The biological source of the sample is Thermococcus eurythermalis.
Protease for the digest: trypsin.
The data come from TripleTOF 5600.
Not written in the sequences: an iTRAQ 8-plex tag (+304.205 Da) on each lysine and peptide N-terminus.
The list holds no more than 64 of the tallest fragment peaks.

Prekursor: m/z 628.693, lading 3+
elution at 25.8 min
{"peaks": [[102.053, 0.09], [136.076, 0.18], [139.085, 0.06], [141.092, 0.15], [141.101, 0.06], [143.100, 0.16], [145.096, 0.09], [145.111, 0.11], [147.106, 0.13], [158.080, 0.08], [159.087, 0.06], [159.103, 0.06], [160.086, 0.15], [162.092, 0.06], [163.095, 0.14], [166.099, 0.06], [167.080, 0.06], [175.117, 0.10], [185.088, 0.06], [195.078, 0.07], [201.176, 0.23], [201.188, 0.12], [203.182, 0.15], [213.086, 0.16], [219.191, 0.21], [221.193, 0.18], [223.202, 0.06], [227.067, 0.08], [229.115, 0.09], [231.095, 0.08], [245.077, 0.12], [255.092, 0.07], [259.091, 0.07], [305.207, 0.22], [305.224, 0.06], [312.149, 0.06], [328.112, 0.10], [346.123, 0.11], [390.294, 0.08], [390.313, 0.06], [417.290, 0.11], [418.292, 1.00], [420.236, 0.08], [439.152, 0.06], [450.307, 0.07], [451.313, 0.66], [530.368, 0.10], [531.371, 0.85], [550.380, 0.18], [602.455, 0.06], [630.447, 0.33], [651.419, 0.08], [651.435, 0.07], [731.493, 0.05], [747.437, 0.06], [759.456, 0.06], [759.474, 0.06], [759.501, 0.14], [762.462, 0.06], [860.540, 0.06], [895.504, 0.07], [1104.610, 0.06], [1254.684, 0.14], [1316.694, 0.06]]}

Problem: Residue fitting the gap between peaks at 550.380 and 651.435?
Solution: gap=101.055; residue=threonine (T); residue mass=101.048

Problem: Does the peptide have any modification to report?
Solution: No modifications to list.

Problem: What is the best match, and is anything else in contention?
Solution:
1) IIVETEDETVK: almost certain, 99%

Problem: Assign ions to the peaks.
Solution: 418.292 b1, 531.371 b2, 451.313 y1, 630.447 b3, 550.380 y2, 213.086 int(ET-H2O), 759.501 b4, 245.077 int(ED), 346.123 int(TED), 328.112 int(TED-H2O), 102.053 immonium E, 231.095 int(ET), 227.067 int(ED-H2O), 651.435 y3, 895.504 y5, 1104.610 b7, 1316.694 b9-H2O, 762.462 y4-H2O, 602.455 a3, 860.540 b5, 731.493 a4

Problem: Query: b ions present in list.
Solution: b1, b2, b3, b4, b5 and b7.

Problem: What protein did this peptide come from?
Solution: Isoleucine--tRNA ligase (ileS, A0A097QSS4), residues 862 to 872.

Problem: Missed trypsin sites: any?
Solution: It has none.

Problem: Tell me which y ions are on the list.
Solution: y1, y2, y3 and y5.